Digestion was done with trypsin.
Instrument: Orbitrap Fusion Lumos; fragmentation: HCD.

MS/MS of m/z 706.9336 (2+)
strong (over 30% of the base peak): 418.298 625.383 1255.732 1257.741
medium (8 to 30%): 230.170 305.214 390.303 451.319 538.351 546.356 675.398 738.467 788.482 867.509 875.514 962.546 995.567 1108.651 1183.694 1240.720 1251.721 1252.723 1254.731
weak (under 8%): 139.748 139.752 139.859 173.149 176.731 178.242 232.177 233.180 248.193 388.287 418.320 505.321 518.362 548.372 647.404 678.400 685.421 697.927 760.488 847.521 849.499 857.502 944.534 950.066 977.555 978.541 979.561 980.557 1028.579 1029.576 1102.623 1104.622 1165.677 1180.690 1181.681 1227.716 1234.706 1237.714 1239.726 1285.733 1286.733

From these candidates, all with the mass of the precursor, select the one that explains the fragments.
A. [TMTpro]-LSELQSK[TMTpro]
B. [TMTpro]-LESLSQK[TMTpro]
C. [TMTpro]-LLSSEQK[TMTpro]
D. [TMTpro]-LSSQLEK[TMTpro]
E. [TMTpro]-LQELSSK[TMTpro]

Option E: [TMTpro]-LQELSSK[TMTpro]. Looking at matched b and y ions, we get 7 for A, 4 for B, 4 for C, 5 for D and 12 for E.

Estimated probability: 99%
Matched peaks:
418.298  b1
625.383  y3
675.398  b3
788.482  b4
995.567  y6
738.467  y4
875.514  b5
538.351  y2
546.356  b2
451.319  y1
305.214  tag ion
867.509  y5
390.303  a1
962.546  b6
697.927  parent-H2O++
978.541  y6-NH3
944.534  b6-H2O
647.404  a3
760.488  a4
849.499  y5-H2O
518.362  a2
977.555  y6-H2O
857.502  b5-H2O
847.521  a5